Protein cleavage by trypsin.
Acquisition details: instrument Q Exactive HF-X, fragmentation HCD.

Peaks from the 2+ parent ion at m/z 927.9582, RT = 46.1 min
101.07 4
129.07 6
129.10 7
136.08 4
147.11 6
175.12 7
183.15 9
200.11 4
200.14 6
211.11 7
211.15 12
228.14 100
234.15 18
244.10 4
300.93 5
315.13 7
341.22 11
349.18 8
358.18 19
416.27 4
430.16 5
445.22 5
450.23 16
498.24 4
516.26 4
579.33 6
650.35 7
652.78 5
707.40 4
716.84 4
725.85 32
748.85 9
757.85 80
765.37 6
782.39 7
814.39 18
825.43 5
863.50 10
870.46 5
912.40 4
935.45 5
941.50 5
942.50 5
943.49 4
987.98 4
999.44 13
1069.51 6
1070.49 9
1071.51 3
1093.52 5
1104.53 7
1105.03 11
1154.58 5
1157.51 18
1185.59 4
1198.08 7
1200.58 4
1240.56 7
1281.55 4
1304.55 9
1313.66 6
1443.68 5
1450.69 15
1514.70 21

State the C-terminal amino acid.
Lysine, symbol K.

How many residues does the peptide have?
17 residues.

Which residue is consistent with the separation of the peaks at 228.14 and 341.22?
Observed difference: 113.08. Matching residue: leucine or isoleucine (L/I). Residue mass: 113.08.

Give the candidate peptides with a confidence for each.
LNIPLM(+15.99)SASM(+15.99)DTVTDSK
ID confidence: almost certain, 99%

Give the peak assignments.
  147.11 y1
  234.15 y2
  349.18 y3
  450.23 y4
  650.35 y6
  765.37 y7
  999.44 y9
  1070.49 y10
  1157.51 y11
  1304.55 y12
  652.78 y12 2+
  1514.70 y14
  757.85 y14 2+
  814.39 y15 2+
  228.14 b2
  341.22 b3
  129.10 y1-H2O
  935.45 y9-CH4SO
  1093.52 y11-CH4SO
  1450.69 y14-CH4SO
  725.85 y14-CH4SO 2+
  748.85 y14-H2O 2+
  782.39 y15-CH4SO 2+
  211.11 b2-NH3
  200.14 a2
  183.15 int. IP-CO
  211.15 int. IP
  358.18 int. PLM(+15.99)
  445.22 int. PLM(+15.99)S
  516.26 int. PLM(+15.99)SA

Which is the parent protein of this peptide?
Inosine-5'-monophosphate dehydrogenase (guaB, A0A2R8A4L3, Carnobacterium divergens), residues 44 to 60 (not unique: other genes encoding it, 1).

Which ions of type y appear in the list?
y1, y2, y3, y4, y6, y7, y9, y10, y11, y12, y14 and y15.